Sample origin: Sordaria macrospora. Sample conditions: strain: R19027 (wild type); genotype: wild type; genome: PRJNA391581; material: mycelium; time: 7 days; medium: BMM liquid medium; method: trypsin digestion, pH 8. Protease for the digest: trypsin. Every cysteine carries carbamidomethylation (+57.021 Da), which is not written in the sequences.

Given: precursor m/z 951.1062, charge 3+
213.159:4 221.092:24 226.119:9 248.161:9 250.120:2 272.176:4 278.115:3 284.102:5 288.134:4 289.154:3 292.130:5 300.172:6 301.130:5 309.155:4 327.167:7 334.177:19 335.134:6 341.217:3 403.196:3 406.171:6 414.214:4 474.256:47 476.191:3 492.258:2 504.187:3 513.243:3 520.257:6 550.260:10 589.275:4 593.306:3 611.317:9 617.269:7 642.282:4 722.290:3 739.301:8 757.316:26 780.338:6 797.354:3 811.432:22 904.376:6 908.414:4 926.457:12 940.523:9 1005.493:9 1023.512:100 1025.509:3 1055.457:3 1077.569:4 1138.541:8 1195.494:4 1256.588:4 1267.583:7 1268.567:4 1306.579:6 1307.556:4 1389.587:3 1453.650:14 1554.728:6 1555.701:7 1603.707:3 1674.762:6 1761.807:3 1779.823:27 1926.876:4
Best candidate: GYLWNYGAFPQTWEDPN(deam)SIHPETK
Confidence in the match: high, 99%
Other possibilities: none close
Modifications: deamidation on N17 | Formula: C133H179N31O40 | Mass error: +1.5 ppm | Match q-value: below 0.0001 | Source protein: Inorganic pyrophosphatase (SMACR_00229, A0A8S9A903) | Protein positions: 180-203 | Species: Sordaria macrospora | Neutral mass: 2850.297 Da | Order taken from the database: G1-Y2, N5-A8, P10-T12, S18-I19, P21-E22, T23-K24
Marked peaks:
y2	248.161
y4	474.256
y5	611.317
y7	811.432
y8	926.457
y9	1023.512
y10	1138.541
y11	1267.583
y12	1453.650
y15	1779.823
y16	1926.876
b2	221.092
b3	334.177
b4	520.257
y5-H2O	593.306
y9-H2O	1005.493
y15-H2O	1761.807
b5-NH3	617.269
b6-NH3	780.338
b9-NH3	1055.457
a4	492.258
internal PQ	226.119
internal NY-CO	250.120
internal LW-CO	272.176
internal NY	278.115
internal TW	288.134
internal YGA	292.130
internal LW	300.172
internal WN	301.130
internal PQT-H2O	309.155
internal PQT	327.167
internal NYG	335.134
internal NYGA	406.171
internal LWN	414.214
internal PQTW	513.243
internal PN(deam)SIH	550.260
internal PQTWED	757.316